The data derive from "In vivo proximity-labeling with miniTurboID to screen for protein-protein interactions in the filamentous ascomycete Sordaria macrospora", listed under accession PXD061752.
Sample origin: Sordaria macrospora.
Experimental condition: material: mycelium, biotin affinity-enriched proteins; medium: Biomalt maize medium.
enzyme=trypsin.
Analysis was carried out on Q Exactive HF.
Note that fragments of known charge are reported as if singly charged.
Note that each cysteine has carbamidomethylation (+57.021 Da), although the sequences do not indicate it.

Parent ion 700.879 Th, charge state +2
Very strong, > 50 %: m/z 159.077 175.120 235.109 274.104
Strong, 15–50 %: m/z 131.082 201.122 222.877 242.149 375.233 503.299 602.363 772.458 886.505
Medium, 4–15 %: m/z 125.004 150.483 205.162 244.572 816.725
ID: SADLQNAVVQTVR 0.99
Share of listed intensity explained: 72%
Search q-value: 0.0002
Organism: Sordaria macrospora
Neutral mass: 1399.743 Da
Order not shown by the fragments: S1-A2, L4-Q5, A7-V8, T11-V12
Peak assignments: 131.082 a2, 159.077 b2, 175.120 y1, 201.122 internal TV, 242.149 internal LQ, 274.104 b3, 375.233 y3, 503.299 y4, 602.363 y5, 772.458 y7, 886.505 y8